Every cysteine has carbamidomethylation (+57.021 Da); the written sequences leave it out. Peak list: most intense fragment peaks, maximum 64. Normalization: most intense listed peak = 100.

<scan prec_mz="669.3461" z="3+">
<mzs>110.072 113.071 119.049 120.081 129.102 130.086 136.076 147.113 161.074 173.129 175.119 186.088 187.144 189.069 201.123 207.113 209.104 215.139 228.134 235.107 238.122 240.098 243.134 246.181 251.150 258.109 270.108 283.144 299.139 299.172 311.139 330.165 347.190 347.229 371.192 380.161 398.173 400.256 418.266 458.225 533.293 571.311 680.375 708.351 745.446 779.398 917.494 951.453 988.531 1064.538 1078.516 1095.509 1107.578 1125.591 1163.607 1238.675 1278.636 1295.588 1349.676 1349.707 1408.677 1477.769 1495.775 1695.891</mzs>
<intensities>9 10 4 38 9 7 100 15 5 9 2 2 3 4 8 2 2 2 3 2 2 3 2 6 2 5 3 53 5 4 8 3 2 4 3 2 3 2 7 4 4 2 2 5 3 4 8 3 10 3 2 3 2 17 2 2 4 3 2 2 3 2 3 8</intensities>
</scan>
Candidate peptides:
  YFSLEQLHAGDLVDATVK (prob. 0.99)
PTMs: none
Molecular formula: C91H140N22O29
Precursor mass error: +0.4 ppm
Share of listed intensity explained: 80%
Backbone bonds with an ion: 13 of 17
Neutral mass: 2005.016 Da
Order not shown by the fragments: Y1-F2, E5-Q6, G10-D11, L12-V13
What each peak is: immonium Y = 136.08; a2+ = 283.14; immonium F = 120.08; y11+ = 1125.59; y1+ = 147.11; y10+ = 988.53; immonium H = 110.07; y1-H2O+ = 129.10; b2+ = 311.14; y9+ = 917.49; y16+ = 1695.89; y4-NH3++ = 201.12; y1-NH3+ = 130.09; y4+ = 418.27; y2+ = 246.18; int. EQ = 258.11; y5+ = 533.29; y3+ = 347.23; int. SLEQ = 458.23; int. EQ-H2O = 240.10; int. SLE = 330.17; y14+ = 1495.78; int. LEQ = 371.19; y7+ = 745.45; b3+ = 398.17; y12+ = 1238.68; b3-H2O+ = 380.16; y13-NH3+ = 1349.71; int. LH = 251.15; int. HA = 209.10; y14-H2O+ = 1477.77; y11-H2O+ = 1107.58; int. FS = 235.11; int. LE-CO = 215.14; int. LE = 243.13; int. FS-CO = 207.11; y4-H2O+ = 400.26

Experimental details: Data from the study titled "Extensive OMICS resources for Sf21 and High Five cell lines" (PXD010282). The study's record names Spodoptera frugiperda and Trichoplusia ni. Recorded for this sample: strain: Sf21; material: cells; extract: tryptic peptides, high pH reversed-phase prefractionated; method: MaxQuant Andromeda peak list, HCD FTMS. Protease: trypsin. Note that fragments of known charge are reported as if singly charged.